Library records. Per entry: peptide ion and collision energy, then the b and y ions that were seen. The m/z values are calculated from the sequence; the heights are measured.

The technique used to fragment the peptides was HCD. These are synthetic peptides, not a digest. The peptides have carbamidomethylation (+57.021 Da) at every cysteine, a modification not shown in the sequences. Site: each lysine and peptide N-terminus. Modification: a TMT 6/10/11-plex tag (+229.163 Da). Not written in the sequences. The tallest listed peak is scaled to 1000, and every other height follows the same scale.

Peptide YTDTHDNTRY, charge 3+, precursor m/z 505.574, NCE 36
-----
182.081 ... 20 = y1+
338.182 ... 10 = y2+
393.234 ... 100 = b1+
403.183 ... 270 = y6++
424.211 ... 30 = b5++
439.230 ... 50 = y3+
453.707 ... 140 = y7++
481.724 ... 70 = b6++
494.281 ... 90 = b2+
538.746 ... 20 = b7++
553.273 ... 300 = y4+
561.744 ... 20 = y9++
589.270 ... 20 = b8++
609.308 ... 1000 = b3+
668.300 ... 710 = y5+
710.356 ... 280 = b4+
805.359 ... 90 = y6+
906.406 ... 20 = y7+
1021.433 ... 10 = y8+
1122.481 ... 20 = y9+
-----

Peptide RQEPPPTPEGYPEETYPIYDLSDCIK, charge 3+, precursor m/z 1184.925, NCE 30
-----
376.276 ... 310 = y1+
386.271 ... 60 = b1+
489.360 ... 80 = y2+
514.330 ... 80 = b2+
518.293 ... 120 = b7++
631.341 ... 160 = b9++
643.372 ... 690 = b3+
649.390 ... 390 = y3+
659.851 ... 150 = b10++
726.884 ... 240 = y10++
740.425 ... 90 = b4+
741.383 ... 390 = b11++
764.417 ... 170 = y4+
808.416 ... 90 = y11++
851.449 ... 440 = y5+
854.431 ... 260 = b13++
918.952 ... 360 = b14++
964.534 ... 360 = y6+
969.476 ... 490 = b15++
1035.578 ... 210 = b7+
1051.007 ... 750 = b16++
1079.560 ... 360 = y7+
1099.534 ... 50 = b17++
1237.608 ... 110 = b19++
1242.624 ... 430 = y8+
1259.599 ... 60 = y19++
1261.674 ... 90 = b9+
1295.121 ... 260 = b20++
1318.695 ... 70 = b10+
1351.663 ... 60 = b21++
1395.179 ... 50 = b22++
1452.761 ... 1000 = y10+
1455.701 ... 190 = y23++
1481.759 ... 210 = b11+
1615.824 ... 90 = y11+
-----

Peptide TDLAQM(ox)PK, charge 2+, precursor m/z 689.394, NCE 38
-----
331.218 ... 200 = b1+
376.276 ... 150 = y1+
446.245 ... 980 = b2+
473.328 ... 1000 = y2+
559.329 ... 320 = b3+
620.364 ... 60 = y3+
630.366 ... 390 = b4+
748.422 ... 30 = y4+
758.425 ... 410 = b5+
819.460 ... 30 = y5+
905.460 ... 50 = b6+
932.544 ... 30 = y6+
1047.571 ... 10 = y7+
-----

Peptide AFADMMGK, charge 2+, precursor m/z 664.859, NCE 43
-----
301.207 ... 1000 = b1+
376.276 ... 250 = y1+
433.297 ... 450 = y2+
448.276 ... 420 = b2+
519.313 ... 170 = b3+
564.338 ... 220 = y3+
634.340 ... 920 = b4+
695.378 ... 290 = y4+
765.380 ... 200 = b5+
810.405 ... 90 = y5+
881.442 ... 90 = y6+
896.421 ... 70 = b6+
953.442 ... 30 = b7+
1028.511 ... 70 = y7+
-----

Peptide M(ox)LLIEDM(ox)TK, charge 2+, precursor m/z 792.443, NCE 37
-----
376.276 ... 1000 = y1+
377.206 ... 413 = b1+
477.323 ... 348 = y2+
490.290 ... 261 = b2+
603.374 ... 304 = b3+
624.359 ... 217 = y3+
716.458 ... 130 = b4+
739.386 ... 130 = y4+
845.500 ... 65 = b5+
960.527 ... 87 = b6+
981.512 ... 87 = y6+
1094.596 ... 43 = y7+
1207.681 ... 43 = y8+
-----

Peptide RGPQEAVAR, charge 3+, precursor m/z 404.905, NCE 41
-----
175.119 ... 1000 = y1+
193.639 ... 170 = b1++
246.156 ... 280 = y2+
270.676 ... 90 = b3++
334.706 ... 140 = b4++
345.224 ... 240 = y3+
399.227 ... 870 = b5++
416.262 ... 390 = y4+
434.746 ... 440 = b6++
540.346 ... 240 = b3+
545.304 ... 320 = y5+
673.363 ... 100 = y6+
770.416 ... 70 = y7+
797.447 ... 130 = b5+
827.437 ... 140 = y8+
-----

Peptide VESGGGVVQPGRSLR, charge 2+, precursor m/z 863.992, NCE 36
-----
175.119 ... 667 = y1+
288.203 ... 111 = y2+
329.239 ... 889 = b1+
375.235 ... 222 = y3+
458.281 ... 1000 = b2+
545.313 ... 333 = b3+
602.335 ... 222 = b4+
635.355 ... 778 = y13++
659.356 ... 111 = b5+
676.878 ... 333 = b12++
685.410 ... 444 = y6+
716.378 ... 222 = b6+
720.394 ... 111 = b13++
776.936 ... 444 = b14++
813.469 ... 111 = y7+
815.446 ... 667 = b7+
914.514 ... 444 = b8+
1042.573 ... 667 = b9+
1182.670 ... 111 = y12+
1269.702 ... 111 = y13+
1398.745 ... 111 = y14+
1552.865 ... 222 = b14+
-----

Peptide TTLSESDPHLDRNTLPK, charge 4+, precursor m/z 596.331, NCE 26
-----
237.168 ... 70 = y2++
293.710 ... 10 = y3++
376.276 ... 20 = y1+
441.596 ... 40 = y9+++
473.328 ... 310 = y2+
473.947 ... 1000 = y10+++
536.819 ... 30 = y7++
541.300 ... 50 = y12+++
545.350 ... 30 = b3+
584.314 ... 10 = y13+++
593.361 ... 140 = y8++
599.301 ... 20 = b9++
599.637 ... 110 = b14+++
613.325 ... 10 = y14+++
632.382 ... 20 = b4+
637.332 ... 150 = b15+++
661.891 ... 40 = y9++
710.417 ... 100 = y10++
761.424 ... 40 = b5+
811.447 ... 20 = y12++
898.952 ... 20 = b14++
955.495 ... 20 = b15++
963.483 ... 340 = b7+
-----

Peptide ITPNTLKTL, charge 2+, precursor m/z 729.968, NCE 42
-----
343.254 ... 1000 = b1+
444.302 ... 660 = b2+
508.321 ... 20 = y7++
590.407 ... 380 = y3+
613.897 ... 100 = b7++
655.398 ... 110 = b4+
664.421 ... 30 = b8++
703.492 ... 150 = y4+
756.445 ... 160 = b5+
804.539 ... 120 = y5+
869.529 ... 90 = b6+
918.582 ... 70 = y6+
1015.635 ... 280 = y7+
1116.683 ... 130 = y8+
-----

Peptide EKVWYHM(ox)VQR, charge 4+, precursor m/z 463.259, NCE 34
-----
175.119 ... 180 = y1+
303.178 ... 90 = y2+
343.674 ... 80 = y5++
358.739 ... 60 = b2++
402.246 ... 270 = y3+
408.273 ... 350 = b3++
434.585 ... 200 = b6+++
483.597 ... 70 = b7+++
501.313 ... 790 = b4++
516.620 ... 20 = b8+++
549.281 ... 150 = y4+
559.306 ... 30 = b9+++
582.845 ... 1000 = b5++
651.374 ... 90 = b6++
686.340 ... 50 = y5+
-----

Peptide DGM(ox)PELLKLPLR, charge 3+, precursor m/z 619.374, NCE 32
-----
175.119 ... 1000 = y1+
541.387 ... 1000 = y7++
654.434 ... 1000 = y9++
736.433 ... 500 = b9++
841.502 ... 500 = b11++
-----

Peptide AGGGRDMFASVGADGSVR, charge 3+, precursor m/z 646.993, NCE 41
-----
120.081 ... 380 = Imm-F
175.119 ... 670 = y1+
274.187 ... 60 = y2+
301.207 ... 150 = b1+
314.690 ... 50 = b5++
358.229 ... 60 = b2+
372.204 ... 210 = b6++
415.250 ... 50 = b3+
418.241 ... 1000 = y4+
472.272 ... 60 = b4+
511.258 ... 40 = b8++
533.268 ... 60 = y5+
546.777 ... 50 = b9++
590.293 ... 220 = b10++
604.305 ... 70 = y6+
661.326 ... 300 = y7+
668.337 ... 200 = b12++
703.856 ... 70 = b13++
760.395 ... 80 = y8+
761.370 ... 270 = b14++
789.880 ... 90 = b15++
819.886 ... 70 = y17++
833.396 ... 90 = b16++
847.427 ... 210 = y9+
882.930 ... 60 = b17++
918.464 ... 140 = y10+
1065.532 ... 80 = y11+
1196.573 ... 70 = y12+
-----

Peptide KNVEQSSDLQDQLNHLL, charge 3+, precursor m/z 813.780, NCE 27
-----
245.186 ... 41 = y2+
382.245 ... 265 = y3+
400.773 ... 122 = b3++
465.295 ... 347 = b4++
496.288 ... 143 = y4+
529.324 ... 286 = b5++
572.840 ... 184 = b6++
609.372 ... 61 = y5+
616.356 ... 122 = b7++
673.869 ... 674 = b8++
730.411 ... 286 = b9++
737.430 ... 143 = y6+
794.441 ... 429 = b10++
851.954 ... 918 = b11++
852.457 ... 633 = y7+
915.984 ... 674 = b12++
929.582 ... 61 = b4+
972.526 ... 469 = b13++
1029.547 ... 1000 = b14++
1093.600 ... 82 = y9+
1098.077 ... 61 = b15++
-----

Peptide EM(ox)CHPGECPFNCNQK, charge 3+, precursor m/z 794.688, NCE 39
-----
359.213 ... 258 = b1+
376.276 ... 864 = y1+
389.708 ... 61 = y4++
402.173 ... 273 = b4++
450.699 ... 61 = b5++
479.210 ... 258 = b6++
504.334 ... 500 = y2+
506.248 ... 151 = b2+
543.731 ... 485 = b7++
568.790 ... 258 = y7++
618.377 ... 636 = y3+
623.746 ... 273 = b8++
648.805 ... 76 = y8++
666.279 ... 318 = b3+
713.326 ... 61 = y9++
778.408 ... 697 = y4+
790.363 ... 273 = y11++
803.338 ... 1000 = b4+
892.451 ... 727 = y5+
1039.519 ... 227 = y6+
1136.572 ... 606 = y7+
-----